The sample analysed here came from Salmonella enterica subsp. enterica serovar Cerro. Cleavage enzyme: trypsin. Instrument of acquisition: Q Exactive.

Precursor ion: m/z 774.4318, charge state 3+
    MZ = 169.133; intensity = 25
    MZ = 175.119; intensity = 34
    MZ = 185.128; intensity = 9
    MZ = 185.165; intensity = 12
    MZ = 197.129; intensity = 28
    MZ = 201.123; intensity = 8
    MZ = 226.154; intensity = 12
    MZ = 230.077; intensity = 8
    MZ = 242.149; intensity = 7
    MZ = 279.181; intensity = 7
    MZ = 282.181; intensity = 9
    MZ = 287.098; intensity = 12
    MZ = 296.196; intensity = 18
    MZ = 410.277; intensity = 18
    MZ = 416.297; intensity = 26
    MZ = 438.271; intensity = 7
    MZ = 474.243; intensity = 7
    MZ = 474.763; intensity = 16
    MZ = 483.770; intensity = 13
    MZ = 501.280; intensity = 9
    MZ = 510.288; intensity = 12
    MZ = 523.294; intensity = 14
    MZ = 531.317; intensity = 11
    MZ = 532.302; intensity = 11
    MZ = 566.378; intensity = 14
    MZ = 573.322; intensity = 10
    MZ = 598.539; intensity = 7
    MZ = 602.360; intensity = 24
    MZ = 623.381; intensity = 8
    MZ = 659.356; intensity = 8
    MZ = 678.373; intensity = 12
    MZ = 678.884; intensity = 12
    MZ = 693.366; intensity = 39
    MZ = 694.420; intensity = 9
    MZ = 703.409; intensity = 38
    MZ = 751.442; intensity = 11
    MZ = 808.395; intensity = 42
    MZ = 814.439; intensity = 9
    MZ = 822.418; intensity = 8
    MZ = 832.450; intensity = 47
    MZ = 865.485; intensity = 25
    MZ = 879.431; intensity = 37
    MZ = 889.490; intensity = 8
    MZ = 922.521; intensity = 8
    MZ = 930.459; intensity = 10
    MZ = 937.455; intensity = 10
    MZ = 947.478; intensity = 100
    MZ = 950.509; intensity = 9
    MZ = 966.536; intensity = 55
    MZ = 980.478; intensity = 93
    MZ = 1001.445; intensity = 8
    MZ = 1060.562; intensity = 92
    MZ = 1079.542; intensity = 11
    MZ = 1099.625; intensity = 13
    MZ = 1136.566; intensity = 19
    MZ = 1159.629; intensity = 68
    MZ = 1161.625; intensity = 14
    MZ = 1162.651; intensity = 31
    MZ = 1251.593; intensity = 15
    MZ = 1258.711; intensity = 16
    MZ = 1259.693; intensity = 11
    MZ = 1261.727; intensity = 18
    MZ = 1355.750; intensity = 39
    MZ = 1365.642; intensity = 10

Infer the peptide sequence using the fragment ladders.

From precursor m/z 774.4318 and charge 3+, the neutral mass comes to 2320.274 Da.

In the y series, reading runs from the C-terminus and begins at water plus a proton (19.018):
y1 175.119: +156.101 = R
y3 416.297: +241.178 = possibly K + L/I
y4 531.317: +115.020 = D
y5 602.360: +71.043 = A
y6 703.409: +101.049 = T
y7 832.450: +129.041 = E
y8 947.478: +115.028 = D
y9 1060.562: +113.084 = L/I
y10 1159.629: +99.067 = V
y11 1258.711: +99.082 = V
y12 1355.750: +97.039 = P
Delta (MH+ - last y): 965.53 = residues not identified by this step

In the b series, reading runs from the N-terminus and begins at a proton (1.007):
b2 226.154: +225.147 = possibly K + P
b4 410.277: +184.123 = possibly A + L/I
b(n) 623.381: +213.104 = possibly G + R, or N + V
b(n) 694.420: +71.039 = A
b(n) 751.442: +57.022 = G
b(n) 865.485: +114.043 = N
b(n) 966.536: +101.051 = T
b(n) 1162.651: +196.115 = possibly P + V
b(n) 1261.727: +99.076 = V

So far the sequence reads {225.147}{184.123}{213.104}AGNTPVVLDETAD{241.178}R, with masses in place of the unread parts. Read L as L or I.

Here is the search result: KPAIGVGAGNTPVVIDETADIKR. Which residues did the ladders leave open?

Gap 225.147 -> KP (225.148)
Gap 184.123 -> AI (184.121)
Gap 213.104 -> GVG (213.111)
Gap 241.178 -> IK (241.179)
Whole peptide: calculated 2320.275 Da, measured 2320.274.

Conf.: almost certain, 99%
Fragment ions: y1+ 175.119 | int(AI) 185.128 | b4-NH3++ 197.129 | b2+ 226.154 | int(AIG) 242.149 | b3-H2O+ 279.181 | int(PAI) 282.181 | int(PVV) 296.196 | b4+ 410.277 | y3+ 416.297 | int(PAIGV) 438.271 | y8++ 474.243 | b11-H2O++ 474.763 | b11++ 483.770 | b12-H2O++ 523.294 | y4+ 531.317 | b12++ 532.302 | b13-NH3++ 573.322 | y5+ 602.360 | b7+ 623.381 | y12++ 678.373 | b8+ 694.420 | y6+ 703.409 | b9+ 751.442 | y15++ 814.439 | y7+ 832.450 | b10+ 865.485 | y8-NH3+ 930.459 | y8+ 947.478 | b11+ 966.536 | y9+ 1060.562 | y10+ 1159.629 | b13+ 1162.651 | y11+ 1258.711 | b14+ 1261.727 | y12+ 1355.750